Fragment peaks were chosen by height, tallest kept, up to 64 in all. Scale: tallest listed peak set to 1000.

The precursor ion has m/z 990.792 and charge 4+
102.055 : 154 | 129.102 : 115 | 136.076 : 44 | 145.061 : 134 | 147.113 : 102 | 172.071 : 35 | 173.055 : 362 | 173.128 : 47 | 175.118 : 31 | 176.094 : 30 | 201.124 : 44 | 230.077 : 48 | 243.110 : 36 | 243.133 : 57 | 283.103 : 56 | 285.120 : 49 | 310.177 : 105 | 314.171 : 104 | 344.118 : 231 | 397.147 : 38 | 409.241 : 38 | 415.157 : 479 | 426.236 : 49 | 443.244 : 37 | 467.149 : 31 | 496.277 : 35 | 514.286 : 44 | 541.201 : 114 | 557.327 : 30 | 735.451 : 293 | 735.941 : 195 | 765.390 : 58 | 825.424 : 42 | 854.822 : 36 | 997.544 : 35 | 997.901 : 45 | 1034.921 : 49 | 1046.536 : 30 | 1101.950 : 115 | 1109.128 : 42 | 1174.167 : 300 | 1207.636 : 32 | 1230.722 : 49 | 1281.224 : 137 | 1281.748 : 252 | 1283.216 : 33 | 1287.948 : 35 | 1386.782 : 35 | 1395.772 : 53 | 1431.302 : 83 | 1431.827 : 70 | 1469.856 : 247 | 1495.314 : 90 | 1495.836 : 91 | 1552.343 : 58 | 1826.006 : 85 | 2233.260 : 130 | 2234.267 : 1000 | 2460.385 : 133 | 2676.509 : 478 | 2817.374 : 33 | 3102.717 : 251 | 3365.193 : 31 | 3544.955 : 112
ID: (+43.01)-EGNASGVSLLEALDTILPPTRPTDKPLRLPLQDVYK
Confidence: 40%
Not ruled out: other - 60%
Measured neutral mass: 3959.139 Da
Labelled peaks:
102.055 → imm. E
129.102 → y1-H2O
136.076 → imm. Y
145.061 → a1
147.113 → y1
172.071 → internal GN
173.055 → b1
173.128 → internal SL-CO
201.124 → internal SL
230.077 → b2
243.110 → internal GNA
243.133 → internal LE
310.177 → y2
314.171 → internal LEA
344.118 → b3
397.147 → b4-H2O
409.241 → y3
415.157 → b4
541.201 → b6-H2O
557.327 → y9-H2O++
735.451 → y12++
1034.921 → y27+++
1109.128 → y19-NH3++
1174.167 → y20++
1230.722 → y21++
1281.224 → y22++
1386.782 → y24-NH3++
1469.856 → y12
1495.314 → y26++
1826.006 → b34++
2234.267 → y19
2460.385 → y21
2676.509 → y23
3102.717 → y27

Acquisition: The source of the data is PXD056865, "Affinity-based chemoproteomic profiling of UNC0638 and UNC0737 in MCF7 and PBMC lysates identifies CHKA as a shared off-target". Sample source (organism): Homo sapiens. The sample: strain: MCF7; material: whole cell lysate; extract: affinity pull-down on immobilised UNC0965 (biotinylated UNC0638). Proteolysis was carried out with trypsin. What were the spectra measured on? Q Exactive. These are deconvoluted peaks, so an ion of higher charge, the precursor included, can appear at its 1+ m/z.